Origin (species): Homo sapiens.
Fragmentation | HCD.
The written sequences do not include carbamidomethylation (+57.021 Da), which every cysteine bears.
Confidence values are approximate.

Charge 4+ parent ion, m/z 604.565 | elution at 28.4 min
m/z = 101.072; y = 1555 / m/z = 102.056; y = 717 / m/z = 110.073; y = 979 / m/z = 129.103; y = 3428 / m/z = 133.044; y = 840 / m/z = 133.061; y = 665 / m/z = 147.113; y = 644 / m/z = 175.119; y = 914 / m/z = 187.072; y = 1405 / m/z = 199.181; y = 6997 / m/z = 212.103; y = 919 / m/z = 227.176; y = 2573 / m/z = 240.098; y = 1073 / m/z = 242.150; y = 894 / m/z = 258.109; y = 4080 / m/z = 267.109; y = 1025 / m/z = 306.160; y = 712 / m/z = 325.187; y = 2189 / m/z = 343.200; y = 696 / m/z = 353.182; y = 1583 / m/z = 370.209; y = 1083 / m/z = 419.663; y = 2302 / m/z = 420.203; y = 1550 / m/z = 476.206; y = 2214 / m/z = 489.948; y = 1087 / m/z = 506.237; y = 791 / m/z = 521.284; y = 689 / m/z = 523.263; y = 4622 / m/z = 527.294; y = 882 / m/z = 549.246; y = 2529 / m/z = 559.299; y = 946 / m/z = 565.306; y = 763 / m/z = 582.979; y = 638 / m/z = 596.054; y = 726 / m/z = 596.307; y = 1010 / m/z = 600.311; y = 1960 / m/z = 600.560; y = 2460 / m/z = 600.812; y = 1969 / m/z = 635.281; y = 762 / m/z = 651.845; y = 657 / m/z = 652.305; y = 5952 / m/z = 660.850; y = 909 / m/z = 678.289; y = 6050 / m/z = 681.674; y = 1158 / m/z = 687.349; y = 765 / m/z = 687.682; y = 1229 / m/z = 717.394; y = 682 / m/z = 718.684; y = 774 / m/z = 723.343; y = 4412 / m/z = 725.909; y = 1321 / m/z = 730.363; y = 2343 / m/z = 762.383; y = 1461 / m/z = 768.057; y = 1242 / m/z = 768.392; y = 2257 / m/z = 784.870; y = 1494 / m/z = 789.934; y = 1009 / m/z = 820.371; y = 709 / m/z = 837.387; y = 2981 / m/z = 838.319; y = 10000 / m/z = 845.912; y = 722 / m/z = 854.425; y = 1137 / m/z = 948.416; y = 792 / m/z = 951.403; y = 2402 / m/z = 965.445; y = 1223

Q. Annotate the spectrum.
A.
101.07: immonium Q
102.06: immonium E
110.07: immonium H
133.06: y1
199.18: a2
227.18: b2
325.19: TLQ-H2O internal
343.20: TLQ internal
370.21: b11 3+
506.24: y4-NH3
523.26: y4
600.31: precursor-NH3 4+
600.56: precursor-NH3 4+ 13C
600.81: precursor-NH3 4+ 13C2
635.28: y5-NH3
652.31: y5
687.35: y19 3+
687.68: y19 3+ 13C
717.39: b14-NH3 2+
723.34: y6
725.91: b14 2+
730.36: y20 3+
768.06: y21 3+
768.39: y21 3+ 13C
789.93: b15 2+
837.39: y7
845.91: y16-NH3 2+
854.43: y16 2+
948.42: y8-NH3
965.45: y8

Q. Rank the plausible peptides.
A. LLEHSKGAGSKTLQQNAESRFN
Confidence: almost certain

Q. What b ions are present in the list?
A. b2, b11, b14 and b15.

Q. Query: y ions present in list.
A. y1, y4, y5, y6, y7, y8, y16, y19, y20 and y21.

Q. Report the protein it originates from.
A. BAG family molecular chaperone regulator 2 (BAG2, O95816), residues 190 to 211.